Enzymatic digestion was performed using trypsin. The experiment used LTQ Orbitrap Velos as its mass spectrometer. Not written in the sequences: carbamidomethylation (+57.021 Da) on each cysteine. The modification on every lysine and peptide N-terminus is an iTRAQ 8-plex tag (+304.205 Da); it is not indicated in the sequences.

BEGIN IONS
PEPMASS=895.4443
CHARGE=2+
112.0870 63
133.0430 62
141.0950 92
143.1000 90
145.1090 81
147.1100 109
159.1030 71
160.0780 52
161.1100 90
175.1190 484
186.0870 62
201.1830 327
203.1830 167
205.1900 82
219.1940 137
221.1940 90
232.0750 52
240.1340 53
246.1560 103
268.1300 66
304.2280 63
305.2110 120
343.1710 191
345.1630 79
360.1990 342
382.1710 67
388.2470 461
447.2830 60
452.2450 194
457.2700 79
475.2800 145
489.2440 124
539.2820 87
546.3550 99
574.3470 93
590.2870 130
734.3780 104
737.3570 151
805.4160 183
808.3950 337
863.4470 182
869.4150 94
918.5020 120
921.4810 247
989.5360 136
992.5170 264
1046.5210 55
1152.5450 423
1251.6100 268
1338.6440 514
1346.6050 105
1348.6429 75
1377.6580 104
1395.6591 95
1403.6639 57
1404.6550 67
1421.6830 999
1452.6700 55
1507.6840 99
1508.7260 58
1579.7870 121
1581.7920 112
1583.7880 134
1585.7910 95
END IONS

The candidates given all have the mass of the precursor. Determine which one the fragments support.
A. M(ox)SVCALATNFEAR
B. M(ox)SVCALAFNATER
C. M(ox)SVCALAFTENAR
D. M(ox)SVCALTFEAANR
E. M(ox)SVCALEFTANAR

C fits best.

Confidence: 99%
Fragment annotation: 1338.6440 = y12; 175.1190 = y1; 1152.5450 = y10; 360.1990 = y3; 808.3950 = y7; 1251.6100 = y11; 992.5170 = y9; 921.4810 = y8; 452.2450 = b1; 343.1710 = y3-17; 805.4160 = b5-64; 863.4470 = prec-64(2+); 737.3570 = y6; 475.2800 = b2-64; 989.5360 = b7-64; 590.2870 = y5; 489.2440 = y4; 305.2110 = whole tag; 918.5020 = b6-64; 734.3780 = b4-64; 246.1560 = y2; 869.4150 = b5; 574.3470 = b3-64; 539.2820 = b2; 112.0870 = immonium R-17; 133.0430 = immonium C(cam)